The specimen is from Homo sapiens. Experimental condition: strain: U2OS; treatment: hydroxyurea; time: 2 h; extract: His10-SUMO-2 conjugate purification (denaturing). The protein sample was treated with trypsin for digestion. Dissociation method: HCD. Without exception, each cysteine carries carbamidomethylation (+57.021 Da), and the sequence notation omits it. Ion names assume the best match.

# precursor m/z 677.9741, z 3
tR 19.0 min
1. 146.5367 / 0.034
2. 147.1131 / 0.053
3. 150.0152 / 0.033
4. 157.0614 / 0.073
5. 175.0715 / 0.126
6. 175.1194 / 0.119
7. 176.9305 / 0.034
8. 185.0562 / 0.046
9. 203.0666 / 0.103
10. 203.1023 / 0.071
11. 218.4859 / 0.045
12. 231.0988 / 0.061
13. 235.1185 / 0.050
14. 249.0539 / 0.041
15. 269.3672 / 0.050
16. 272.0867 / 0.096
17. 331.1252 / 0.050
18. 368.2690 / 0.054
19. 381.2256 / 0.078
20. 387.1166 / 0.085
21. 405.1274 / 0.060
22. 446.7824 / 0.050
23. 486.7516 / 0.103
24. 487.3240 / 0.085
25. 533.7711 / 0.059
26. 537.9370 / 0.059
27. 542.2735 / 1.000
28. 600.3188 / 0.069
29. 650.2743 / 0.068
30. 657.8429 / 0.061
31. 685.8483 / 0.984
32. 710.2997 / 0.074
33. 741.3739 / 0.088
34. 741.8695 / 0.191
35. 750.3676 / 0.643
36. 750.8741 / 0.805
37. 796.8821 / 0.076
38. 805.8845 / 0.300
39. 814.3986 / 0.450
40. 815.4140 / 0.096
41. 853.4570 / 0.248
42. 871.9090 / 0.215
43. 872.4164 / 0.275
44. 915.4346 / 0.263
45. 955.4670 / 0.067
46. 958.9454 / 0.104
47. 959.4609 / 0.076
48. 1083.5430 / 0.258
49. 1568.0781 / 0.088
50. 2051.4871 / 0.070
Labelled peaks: 175.1194 y1; 486.7516 y9++; 600.3188 y11++; 685.8483 y13++; 750.3676 y14++; 814.3986 y15++; 871.9090 y16++; 915.4346 y17++; 958.9454 y18++; 203.0666 b2; 405.1274 b4; 955.4670 y9-NH3; 741.3739 y14-H2O++; 741.8695 y14-NH3++; 805.8845 y15-NH3++; 185.0562 b2-H2O; 272.0867 b3-H2O; 387.1166 b4-H2O; 175.0715 a2; 331.1252 int SDQ; 750.8741 y14++ M+1; 872.4164 y16++ M+1
Match: N[+0.9840]SSDQEGNNISSSSGHRVR
How sure: secure, 99%
Formula: C77H126N30O35 | Theoretical neutral mass: 2030.9002 Da | Precursor mass error: +0.1 ppm | Bond coverage: 9 of 18 | Source protein: MAX gene-associated protein (MGA, Q8IWI9) | Protein's organism: Homo sapiens | Measured neutral mass: 2030.900 Da